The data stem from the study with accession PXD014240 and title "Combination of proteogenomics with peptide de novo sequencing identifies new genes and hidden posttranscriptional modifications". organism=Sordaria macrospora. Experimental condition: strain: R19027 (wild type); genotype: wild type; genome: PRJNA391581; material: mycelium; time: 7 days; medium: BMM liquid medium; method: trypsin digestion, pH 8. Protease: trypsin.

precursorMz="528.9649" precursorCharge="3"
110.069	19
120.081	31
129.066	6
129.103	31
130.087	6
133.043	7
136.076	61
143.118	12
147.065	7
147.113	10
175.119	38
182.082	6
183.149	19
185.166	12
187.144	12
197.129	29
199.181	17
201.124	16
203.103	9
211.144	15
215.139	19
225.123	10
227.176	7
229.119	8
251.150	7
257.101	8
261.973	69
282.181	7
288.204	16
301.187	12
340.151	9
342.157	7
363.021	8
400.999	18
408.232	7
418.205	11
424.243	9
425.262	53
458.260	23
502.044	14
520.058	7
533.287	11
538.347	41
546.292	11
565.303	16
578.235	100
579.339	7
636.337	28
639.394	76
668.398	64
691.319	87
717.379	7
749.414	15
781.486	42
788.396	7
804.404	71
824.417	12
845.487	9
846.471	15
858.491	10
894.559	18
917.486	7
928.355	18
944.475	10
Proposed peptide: KTEVPLILIC[Carbamidomethyl]NER
Confidence: 99%
Mods: carbamidomethylation on C10; Chemical formula: C69H121N19O21S; Calculated mass: 1583.8705 Da; Backbone bonds with an ion: 7 of 12; Measured neutral mass: 1583.873 Da; Order not fixed by the main ion series: K1-V4, P5-L6, N11-E12
Fragment ions: 133.043 = imm C(cam), 175.119 = y1, 418.205 = y3, 458.260 = b4, 578.235 = y4, 668.398 = b6, 691.319 = y5, 781.486 = b7, 804.404 = y6, 894.559 = b8, 917.486 = y7